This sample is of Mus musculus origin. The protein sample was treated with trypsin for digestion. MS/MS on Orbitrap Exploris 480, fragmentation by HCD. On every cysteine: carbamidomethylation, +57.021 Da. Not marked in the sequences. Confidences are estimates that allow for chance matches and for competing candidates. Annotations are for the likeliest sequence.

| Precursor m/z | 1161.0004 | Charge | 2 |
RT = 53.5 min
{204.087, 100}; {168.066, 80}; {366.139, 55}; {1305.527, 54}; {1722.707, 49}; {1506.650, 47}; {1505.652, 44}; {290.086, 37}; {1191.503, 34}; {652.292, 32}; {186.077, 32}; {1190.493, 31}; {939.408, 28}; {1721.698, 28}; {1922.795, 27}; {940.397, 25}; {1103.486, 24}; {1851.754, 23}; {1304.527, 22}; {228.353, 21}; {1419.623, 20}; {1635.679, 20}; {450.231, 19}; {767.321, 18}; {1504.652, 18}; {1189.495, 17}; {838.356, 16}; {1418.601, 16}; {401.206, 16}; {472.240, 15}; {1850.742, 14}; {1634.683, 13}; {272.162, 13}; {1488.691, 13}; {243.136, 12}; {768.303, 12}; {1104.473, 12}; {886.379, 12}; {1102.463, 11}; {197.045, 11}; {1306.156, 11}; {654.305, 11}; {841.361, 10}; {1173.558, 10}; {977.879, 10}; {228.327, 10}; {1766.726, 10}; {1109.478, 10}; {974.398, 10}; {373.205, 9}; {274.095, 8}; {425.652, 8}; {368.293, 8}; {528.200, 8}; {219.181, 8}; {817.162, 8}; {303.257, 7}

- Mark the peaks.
  652.292 [y6+], 939.408 [y9+], 1304.527 [y12+], 450.231 [y4+], 767.321 [y7+], 1504.652 [y14+], 1189.495 [y11+], 838.356 [y8+], 401.206 [b4+], 472.240 [b5+], 272.162 [b3+], 886.379 [b9-H2O+], 1102.463 [y10+]

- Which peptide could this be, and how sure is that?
  SALEAESESLDSYTADSDSTSR
Confidence: 99%
Not ruled out: -

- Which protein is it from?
  Synaptotagmin-like protein 4 (Sytl4, Q9R0Q1), residues 194 to 215.